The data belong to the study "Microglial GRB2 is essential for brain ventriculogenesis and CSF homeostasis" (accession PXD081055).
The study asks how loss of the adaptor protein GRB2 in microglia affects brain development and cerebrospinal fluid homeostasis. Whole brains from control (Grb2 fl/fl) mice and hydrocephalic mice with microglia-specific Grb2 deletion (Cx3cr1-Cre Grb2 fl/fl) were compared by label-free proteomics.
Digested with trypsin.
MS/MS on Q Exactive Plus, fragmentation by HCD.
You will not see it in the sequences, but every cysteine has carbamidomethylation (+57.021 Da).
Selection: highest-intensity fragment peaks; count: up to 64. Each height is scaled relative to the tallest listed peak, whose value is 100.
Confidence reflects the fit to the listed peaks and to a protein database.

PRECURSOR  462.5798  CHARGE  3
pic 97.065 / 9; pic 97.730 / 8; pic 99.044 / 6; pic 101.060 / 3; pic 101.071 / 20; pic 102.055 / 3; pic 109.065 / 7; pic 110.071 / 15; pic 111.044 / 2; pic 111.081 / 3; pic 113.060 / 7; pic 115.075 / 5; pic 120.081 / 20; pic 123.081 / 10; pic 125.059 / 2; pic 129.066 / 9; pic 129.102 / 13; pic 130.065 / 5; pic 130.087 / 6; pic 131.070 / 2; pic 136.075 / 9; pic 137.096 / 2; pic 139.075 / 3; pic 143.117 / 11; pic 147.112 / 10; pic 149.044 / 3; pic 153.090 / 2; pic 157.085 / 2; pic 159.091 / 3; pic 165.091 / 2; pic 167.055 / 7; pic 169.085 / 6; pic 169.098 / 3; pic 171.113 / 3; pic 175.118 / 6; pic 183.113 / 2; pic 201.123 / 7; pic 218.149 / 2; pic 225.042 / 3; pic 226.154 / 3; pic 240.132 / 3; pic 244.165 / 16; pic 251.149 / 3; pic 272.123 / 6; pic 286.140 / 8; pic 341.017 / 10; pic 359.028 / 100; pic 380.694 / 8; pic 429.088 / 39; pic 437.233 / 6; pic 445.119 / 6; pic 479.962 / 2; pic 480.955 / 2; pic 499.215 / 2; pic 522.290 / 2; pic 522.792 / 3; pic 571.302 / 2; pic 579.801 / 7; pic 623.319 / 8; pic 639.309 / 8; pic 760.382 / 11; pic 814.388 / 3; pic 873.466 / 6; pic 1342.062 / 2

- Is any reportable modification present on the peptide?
  No modifications to list.

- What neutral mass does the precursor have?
  1384.718 Da. Working: subtract the proton mass 1.00728 from the m/z, then multiply by 3.

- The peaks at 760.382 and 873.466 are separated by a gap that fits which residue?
  Taking the difference yields 113.084, in agreement with leucine or isoleucine (L/I), residue mass 113.084.

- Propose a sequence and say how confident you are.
  GAVDGILHMFTPK (99%)

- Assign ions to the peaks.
  - a2, 101.071
- imm(H), 110.071
- imm(F), 120.081
- b2, 129.066
- y1-H2O, 129.102
- y1-NH3, 130.087
- y1, 147.112
- y2-H2O, 226.154
- y2, 244.165
- int(VDG), 272.123
- int(AVD), 286.140
- y6 2+, 380.694
- y7 2+, 437.233
- y9 2+, 522.290
- y10 2+, 579.801
- y5, 623.319
- y6, 760.382
- y7, 873.466

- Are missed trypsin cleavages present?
  Zero.

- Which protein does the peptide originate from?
  Sodium-dependent neutral amino acid transporter SLC6A17 (Slc6a17, Q8BJI1), residues 276 to 288.

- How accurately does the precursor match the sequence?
  Against the calculated m/z of 462.5797, the error is +0.2 ppm.

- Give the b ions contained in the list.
  b2.